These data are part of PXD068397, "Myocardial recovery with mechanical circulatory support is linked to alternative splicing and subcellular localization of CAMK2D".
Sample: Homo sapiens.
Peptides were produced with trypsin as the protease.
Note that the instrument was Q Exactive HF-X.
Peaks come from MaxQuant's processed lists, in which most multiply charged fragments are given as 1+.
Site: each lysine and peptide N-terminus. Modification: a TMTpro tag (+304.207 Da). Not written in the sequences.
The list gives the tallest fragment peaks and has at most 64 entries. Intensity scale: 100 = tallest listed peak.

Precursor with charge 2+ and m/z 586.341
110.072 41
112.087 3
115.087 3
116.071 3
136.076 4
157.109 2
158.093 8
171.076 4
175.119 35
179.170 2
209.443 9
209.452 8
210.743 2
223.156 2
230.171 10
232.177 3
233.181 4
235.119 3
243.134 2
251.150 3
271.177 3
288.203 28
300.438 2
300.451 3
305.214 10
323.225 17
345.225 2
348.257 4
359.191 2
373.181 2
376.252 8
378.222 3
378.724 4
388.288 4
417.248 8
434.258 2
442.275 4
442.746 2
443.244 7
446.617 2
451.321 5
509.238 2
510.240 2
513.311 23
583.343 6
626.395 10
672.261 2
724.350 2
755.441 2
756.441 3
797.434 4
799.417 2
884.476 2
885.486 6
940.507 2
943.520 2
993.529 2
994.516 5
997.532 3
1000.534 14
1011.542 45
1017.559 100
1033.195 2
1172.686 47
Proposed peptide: AHIEELR, 95%
Modified residues: only the fixed ones | Calculated mass: 1170.6682 Da | Bond coverage: 6 of 6 | Order not fixed by the main ion series: none
Interpreted peaks:
ion	m/z
immonium H	110.07
immonium R-NH3	112.09
y1-H2O	157.11
y1-NH3	158.09
y1	175.12
y2-NH3	271.18
y2	288.20
intact tag	305.21
a1	348.26
b1	376.25
b4^2+	378.22
y3	417.25
b5^2+	442.75
internal HIEE	509.24
b2	513.31
b3	626.40
b4	755.44
b5	884.48